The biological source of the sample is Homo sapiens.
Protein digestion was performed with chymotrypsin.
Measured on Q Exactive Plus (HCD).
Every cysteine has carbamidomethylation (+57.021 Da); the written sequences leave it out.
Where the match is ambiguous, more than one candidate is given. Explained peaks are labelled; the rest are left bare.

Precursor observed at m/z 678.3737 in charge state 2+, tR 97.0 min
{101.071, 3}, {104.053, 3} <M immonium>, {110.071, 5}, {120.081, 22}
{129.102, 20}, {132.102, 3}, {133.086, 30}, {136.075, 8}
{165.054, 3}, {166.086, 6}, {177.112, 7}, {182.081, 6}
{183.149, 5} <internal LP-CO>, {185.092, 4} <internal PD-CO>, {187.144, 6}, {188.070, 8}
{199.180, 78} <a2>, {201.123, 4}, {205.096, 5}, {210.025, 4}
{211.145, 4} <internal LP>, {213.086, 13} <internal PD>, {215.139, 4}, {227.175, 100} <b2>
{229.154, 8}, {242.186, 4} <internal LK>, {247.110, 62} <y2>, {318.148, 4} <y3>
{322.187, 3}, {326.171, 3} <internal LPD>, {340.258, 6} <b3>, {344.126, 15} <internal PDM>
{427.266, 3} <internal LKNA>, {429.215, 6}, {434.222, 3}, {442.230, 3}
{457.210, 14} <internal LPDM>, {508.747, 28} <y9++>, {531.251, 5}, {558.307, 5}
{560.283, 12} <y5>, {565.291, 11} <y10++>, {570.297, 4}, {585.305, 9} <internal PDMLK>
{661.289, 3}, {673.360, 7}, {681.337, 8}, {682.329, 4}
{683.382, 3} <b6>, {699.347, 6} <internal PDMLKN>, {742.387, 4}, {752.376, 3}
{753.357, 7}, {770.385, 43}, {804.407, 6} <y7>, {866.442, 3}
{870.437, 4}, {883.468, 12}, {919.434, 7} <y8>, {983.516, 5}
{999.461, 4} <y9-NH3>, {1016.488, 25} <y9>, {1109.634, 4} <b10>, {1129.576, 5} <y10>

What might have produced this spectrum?
LILPDMLKNAPM (prob. 0.99)

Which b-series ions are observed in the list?
b2, b3, b6 and b10.